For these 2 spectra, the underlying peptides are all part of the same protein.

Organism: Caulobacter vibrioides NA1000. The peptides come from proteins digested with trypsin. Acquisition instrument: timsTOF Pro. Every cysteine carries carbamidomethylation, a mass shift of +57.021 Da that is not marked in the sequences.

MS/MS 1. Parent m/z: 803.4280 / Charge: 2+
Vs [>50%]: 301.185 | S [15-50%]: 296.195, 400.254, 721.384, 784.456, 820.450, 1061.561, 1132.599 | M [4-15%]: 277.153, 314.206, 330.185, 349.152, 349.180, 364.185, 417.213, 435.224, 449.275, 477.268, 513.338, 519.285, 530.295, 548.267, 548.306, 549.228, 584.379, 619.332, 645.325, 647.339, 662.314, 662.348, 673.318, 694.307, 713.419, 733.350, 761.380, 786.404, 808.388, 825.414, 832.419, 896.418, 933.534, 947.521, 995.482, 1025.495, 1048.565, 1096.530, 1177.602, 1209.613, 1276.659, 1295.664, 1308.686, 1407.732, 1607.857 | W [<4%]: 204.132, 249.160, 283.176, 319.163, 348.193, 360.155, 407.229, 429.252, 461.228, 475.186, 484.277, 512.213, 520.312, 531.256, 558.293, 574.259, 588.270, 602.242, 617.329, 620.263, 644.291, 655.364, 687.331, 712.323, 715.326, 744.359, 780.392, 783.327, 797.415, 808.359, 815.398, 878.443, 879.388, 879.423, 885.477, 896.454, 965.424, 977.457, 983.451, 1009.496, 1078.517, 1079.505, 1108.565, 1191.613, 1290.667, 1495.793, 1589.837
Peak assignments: y3 349.18 | y5 519.29 | y7 721.38 | y8 820.45 | y9 933.53 | y10 1048.57 | y11 1177.60 | y12 1276.66 | y13 1407.73 | b3 330.19 | b4 429.25 | b5 558.29 | b6 673.32 | b7 786.40 | b8 885.48 | a6 645.33
First choice: VVMVEDIVTTGLSSR
ID confidence: almost certain, 99%

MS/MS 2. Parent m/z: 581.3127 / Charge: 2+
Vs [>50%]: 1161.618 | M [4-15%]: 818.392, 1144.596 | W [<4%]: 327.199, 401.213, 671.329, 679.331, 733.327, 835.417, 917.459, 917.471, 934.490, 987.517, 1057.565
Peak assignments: y3 401.21 | y6 835.42 | y7 934.49 | b3 327.20 | b8 987.52 | y5-NH3 671.33 | y6-NH3 818.39 | y7-NH3 917.47 | parent 1161.62
First choice: NLVFMRPER
ID confidence: almost certain, 99%

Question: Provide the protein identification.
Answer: Orotate phosphoribosyltransferase (pyrE, B8H621).

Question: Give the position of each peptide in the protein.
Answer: NLVFMRPER (36-44), VVMVEDIVTTGLSSR (112-126).

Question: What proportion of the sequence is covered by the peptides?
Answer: Covered residues: 24/194 (12%).